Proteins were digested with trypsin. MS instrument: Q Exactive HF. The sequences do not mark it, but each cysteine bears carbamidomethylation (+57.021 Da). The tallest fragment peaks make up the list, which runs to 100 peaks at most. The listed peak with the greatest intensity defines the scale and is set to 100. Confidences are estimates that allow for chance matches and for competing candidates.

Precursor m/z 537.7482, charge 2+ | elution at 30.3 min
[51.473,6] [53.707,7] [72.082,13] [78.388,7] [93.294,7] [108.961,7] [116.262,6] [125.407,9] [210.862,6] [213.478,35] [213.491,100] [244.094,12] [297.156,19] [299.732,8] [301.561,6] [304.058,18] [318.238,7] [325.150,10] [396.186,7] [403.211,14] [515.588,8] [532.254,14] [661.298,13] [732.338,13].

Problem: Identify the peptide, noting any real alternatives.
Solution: {"EGGVAEEPMR": "firm"}

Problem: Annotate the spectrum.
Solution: [(532.254, "y4"), (403.211, "y3"), (661.298, "y5"), (72.082, "imm. V"), (732.338, "y6"), (244.094, "b3"), (325.150, "b4-H2O"), (396.186, "b5-H2O")]